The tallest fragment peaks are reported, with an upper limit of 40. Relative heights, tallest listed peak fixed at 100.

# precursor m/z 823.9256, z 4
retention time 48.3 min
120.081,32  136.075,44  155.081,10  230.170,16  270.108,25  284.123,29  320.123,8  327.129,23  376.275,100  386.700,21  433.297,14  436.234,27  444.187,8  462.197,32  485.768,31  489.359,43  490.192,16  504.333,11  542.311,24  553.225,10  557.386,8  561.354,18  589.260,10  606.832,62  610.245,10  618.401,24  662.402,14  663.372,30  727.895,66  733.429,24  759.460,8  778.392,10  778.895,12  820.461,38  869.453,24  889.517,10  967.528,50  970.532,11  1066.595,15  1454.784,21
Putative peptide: [+229.1629]-GQYGHVVLELEPGEPGDGYVFSDEIK[+229.1629], confident, 99%
Formula: C144[13C]8H228N32[15N]2O47 | Calculated monoisotopic mass: 3291.6705 Da | Precursor mass error: +0.8 ppm | Intensity explained: 86% | Bond coverage: 15 of 25 | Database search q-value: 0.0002 | Measured neutral mass: 3291.673 Da
Fragment annotation: F immonium at 120.081 | Y immonium at 136.075 | internal PG at 155.081 | intact tag at 230.170 | internal PGD at 270.108 | internal EPG at 284.123 | internal PGDG at 327.129 | y1 at 376.275 | b5^2+ at 386.700 | b6^2+ at 436.234 | b7^2+ at 485.768 | y2 at 489.359 | internal PGDGY at 490.192 | b8^2+ at 542.311 | internal PGEPGD at 553.225 | internal PGDGYV at 589.260 | b9^2+ at 606.832 | y3 at 618.401 | b10^2+ at 663.372 | b11^2+ at 727.895 | y4 at 733.429 | y12^2+ at 778.392 | y12^2+ isotope at 778.895 | y5 at 820.461 | b14^2+ at 869.453 | y6 at 967.528 | b7 at 970.532 | y7 at 1066.595 | b11 at 1454.784

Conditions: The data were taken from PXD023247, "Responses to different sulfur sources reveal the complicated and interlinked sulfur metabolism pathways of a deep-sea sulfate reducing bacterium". Species sampled: Oceanidesulfovibrio marinus. Sample conditions: run type: fraction series; strain: CS1; material: cells. Digestion protease: trypsin. Fragment spectra were generated by HCD and measured on Q Exactive Plus.